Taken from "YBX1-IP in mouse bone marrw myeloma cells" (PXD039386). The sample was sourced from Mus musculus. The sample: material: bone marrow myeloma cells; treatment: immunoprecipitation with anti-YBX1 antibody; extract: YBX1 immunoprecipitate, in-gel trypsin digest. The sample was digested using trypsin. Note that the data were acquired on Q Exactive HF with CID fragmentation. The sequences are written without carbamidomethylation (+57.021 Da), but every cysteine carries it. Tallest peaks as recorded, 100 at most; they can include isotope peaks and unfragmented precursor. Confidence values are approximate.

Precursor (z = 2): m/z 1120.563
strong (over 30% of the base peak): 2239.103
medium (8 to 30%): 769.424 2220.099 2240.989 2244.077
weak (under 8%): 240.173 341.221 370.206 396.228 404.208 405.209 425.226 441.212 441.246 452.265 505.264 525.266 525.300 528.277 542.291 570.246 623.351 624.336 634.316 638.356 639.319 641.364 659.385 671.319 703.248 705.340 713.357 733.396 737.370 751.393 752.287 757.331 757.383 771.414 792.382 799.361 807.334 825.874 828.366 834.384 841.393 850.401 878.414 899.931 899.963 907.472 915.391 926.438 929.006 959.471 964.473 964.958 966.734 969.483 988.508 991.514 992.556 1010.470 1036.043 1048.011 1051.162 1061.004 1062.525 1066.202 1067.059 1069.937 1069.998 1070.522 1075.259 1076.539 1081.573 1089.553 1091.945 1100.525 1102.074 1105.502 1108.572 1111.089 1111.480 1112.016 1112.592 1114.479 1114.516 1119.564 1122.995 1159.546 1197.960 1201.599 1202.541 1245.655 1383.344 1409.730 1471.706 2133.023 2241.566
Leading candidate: SGGLLNVQPSQPEVEAETAEGK
Assignment confidence: probable, 90%
PTMs: none
Share of listed intensity explained: 17%
Backbone bonds with an ion: 9 of 21
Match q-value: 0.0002
Precursor neutral mass: 2239.111 Da
Stretches of unproven order: S1-N6, P9-Q11, P12-V14, A19-K22
Fragment annotation:
y4: 404.208
y4 13C: 405.209
y5: 505.264
b6-NH3: 525.266
b6: 542.291
b7-H2O: 623.351
b7-NH3: 624.336
y6: 634.316
b7: 641.364
y7: 705.340
b8: 769.424
y8: 834.384
y16-NH3^2: 841.393
b11: 1081.573
y11: 1159.546
y14: 1471.706